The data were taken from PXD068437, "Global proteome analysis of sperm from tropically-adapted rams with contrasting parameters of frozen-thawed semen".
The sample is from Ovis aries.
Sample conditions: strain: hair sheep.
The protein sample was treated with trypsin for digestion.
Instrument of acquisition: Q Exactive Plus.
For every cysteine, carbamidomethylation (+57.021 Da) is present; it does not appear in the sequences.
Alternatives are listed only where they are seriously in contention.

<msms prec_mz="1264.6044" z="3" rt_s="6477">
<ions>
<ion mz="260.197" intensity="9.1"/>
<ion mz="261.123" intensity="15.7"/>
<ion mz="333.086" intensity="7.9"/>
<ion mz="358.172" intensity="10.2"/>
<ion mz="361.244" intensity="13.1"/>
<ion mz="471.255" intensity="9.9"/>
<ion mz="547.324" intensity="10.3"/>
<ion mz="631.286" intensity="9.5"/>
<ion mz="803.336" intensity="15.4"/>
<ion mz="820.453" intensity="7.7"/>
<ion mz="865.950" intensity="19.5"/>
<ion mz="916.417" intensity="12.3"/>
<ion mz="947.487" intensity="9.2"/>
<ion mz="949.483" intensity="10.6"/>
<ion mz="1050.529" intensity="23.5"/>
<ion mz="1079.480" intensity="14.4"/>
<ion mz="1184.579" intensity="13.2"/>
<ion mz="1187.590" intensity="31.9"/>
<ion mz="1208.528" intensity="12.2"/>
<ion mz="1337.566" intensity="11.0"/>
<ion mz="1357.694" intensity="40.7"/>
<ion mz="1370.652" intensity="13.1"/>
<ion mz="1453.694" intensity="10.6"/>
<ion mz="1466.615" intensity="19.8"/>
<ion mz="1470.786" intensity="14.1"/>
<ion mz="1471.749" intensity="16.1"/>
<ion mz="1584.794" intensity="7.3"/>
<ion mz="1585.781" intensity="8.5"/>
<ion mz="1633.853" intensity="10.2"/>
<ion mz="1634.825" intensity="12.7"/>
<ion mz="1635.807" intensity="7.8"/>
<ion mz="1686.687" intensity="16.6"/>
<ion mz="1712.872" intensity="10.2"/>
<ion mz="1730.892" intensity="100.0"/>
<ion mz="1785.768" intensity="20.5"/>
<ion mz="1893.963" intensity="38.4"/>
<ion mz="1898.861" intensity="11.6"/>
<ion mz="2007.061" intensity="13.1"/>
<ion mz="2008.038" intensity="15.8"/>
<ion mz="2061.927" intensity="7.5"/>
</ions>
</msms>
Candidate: DKNLCGDLYEEEYGVIYPYLGLHTECLWTIK
Conf.: almost certain, 99%
Cleavages seen: 22 of 30 | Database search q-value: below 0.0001 | Protein's organism: Ovis aries | Neutral mass: 3790.791 Da | Residues the ladder does not order: D1-N3, G6-D7, Y13-G14, G21-L22, E25-L27, I30-K31
Peaks accounted for: {"y14": 1730.892, "y11": 1357.694, "y15": 1893.963, "y9": 1187.590, "y8": 1050.529, "b15": 1785.768, "b12": 1466.615, "y14^2": 865.950, "b14": 1686.687, "int. YP": 261.123, "b7": 803.336, "b9": 1079.480, "y12": 1470.786, "y3": 361.244, "y16": 2007.061, "b8": 916.417, "b10": 1208.528, "b16": 1898.861, "b11": 1337.566, "y7": 949.483, "y4": 547.324, "y14-18": 1712.872, "b3": 358.172, "y13": 1633.853, "b4": 471.255, "b5": 631.286, "y15^2": 947.487, "y2": 260.197, "int. CGD": 333.086, "b17": 2061.927}